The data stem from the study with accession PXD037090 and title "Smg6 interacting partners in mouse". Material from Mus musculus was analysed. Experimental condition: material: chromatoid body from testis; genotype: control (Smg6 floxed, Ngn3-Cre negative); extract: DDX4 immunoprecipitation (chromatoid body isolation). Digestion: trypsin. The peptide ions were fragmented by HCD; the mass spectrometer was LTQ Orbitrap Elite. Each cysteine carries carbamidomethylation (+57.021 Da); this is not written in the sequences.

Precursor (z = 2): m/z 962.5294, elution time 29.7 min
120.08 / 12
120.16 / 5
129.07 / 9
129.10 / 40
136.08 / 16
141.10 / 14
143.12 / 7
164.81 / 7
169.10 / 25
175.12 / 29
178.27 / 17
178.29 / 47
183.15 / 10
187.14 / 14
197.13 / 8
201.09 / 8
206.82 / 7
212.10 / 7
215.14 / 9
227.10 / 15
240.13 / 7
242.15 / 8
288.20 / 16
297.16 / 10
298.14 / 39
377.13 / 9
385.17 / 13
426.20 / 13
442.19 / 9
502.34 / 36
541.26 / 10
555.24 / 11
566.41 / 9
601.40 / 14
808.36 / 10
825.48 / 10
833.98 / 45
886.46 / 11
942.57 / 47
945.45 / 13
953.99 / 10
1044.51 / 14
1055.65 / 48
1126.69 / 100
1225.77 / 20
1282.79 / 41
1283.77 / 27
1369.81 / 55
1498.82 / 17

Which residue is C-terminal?
R (arginine).

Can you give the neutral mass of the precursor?
1923.044 Da [(m/z − 1.00728) × 2].

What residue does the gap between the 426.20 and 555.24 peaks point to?
The gap equals 129.04 and corresponds to glutamate (E), which has a residue mass of 129.04.

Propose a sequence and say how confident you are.
GAEPAESGVALNNLVTLIR (99%)

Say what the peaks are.
175.12 y1
288.20 y2
502.34 y4
601.40 y5
942.57 y8
1055.65 y9
1126.69 y10
1225.77 y11
1282.79 y12
1369.81 y13
833.98 y16++
129.07 b2
426.20 b5
555.24 b6
825.48 y16-NH3++
141.10 int PA-CO
169.10 int PA
187.14 int TL-CO
197.13 int TL-H2O
201.09 int AE
215.14 int TL
227.10 int EP
298.14 int AEP
385.17 int PAES
442.19 int PAESG
541.26 int PAESGV

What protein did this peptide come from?
Tcfl5 protein (Tcfl5, Q32NY8), residues 193 to 211.

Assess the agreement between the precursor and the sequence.
The error is +0.9 ppm, given a calculated m/z of 962.5285.

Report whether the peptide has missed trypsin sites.
None were missed.

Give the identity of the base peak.
The ion y10 accounts for m/z 1126.69: the last 10 residues (ALNNLVTLIR), charge 1+.